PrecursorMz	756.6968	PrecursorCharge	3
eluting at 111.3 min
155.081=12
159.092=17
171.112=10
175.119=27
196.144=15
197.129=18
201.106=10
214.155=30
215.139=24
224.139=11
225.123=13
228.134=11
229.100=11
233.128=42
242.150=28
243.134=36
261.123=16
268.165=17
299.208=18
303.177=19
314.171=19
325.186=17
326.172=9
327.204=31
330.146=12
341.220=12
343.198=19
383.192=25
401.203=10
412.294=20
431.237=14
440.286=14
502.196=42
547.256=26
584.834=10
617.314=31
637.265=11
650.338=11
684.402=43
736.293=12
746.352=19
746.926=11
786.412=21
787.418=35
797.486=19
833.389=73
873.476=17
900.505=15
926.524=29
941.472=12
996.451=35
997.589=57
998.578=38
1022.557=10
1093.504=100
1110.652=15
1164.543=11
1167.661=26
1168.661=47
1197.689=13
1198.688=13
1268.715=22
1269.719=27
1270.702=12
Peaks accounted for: y(1) (175.12), y(3) (303.18), y(4) (431.24), y(5) (617.31), y(6) (746.35), y(7) (833.39), y(8) (996.45), y(9) (1093.50), y(9) 2+ (547.26), y(10) (1164.54), b(2) (171.11), b(4) (341.22), b(5) (440.29), b(10) (941.47), a(5) (412.29), internal-GLG (228.13), internal-GLGV (327.20), internal-PMT (330.15), internal-PMTGD (502.20), immonium W (159.09)
Likeliest peptide: IGLGVPMTGDYAPYSEWQGAR, probability 99%
PTMs: none | Chemical formula: C102H150N26O31S | Share of listed intensity explained: 37% | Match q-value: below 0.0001 | Protein's organism: Ruegeria pomeroyi | Order taken from the database: I1-G2, L3-G4, P6-D10, G19-A20

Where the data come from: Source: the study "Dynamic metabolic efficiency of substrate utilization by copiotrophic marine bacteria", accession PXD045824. Organisms in this study: Alteromonas macleodii and Ruegeria pomeroyi DSS-3. The sample: strain: DSS-3; material: cells; medium: glucose + acetate. Digestion enzyme: trypsin. The mass spectrometer used for acquisition was Orbitrap Fusion.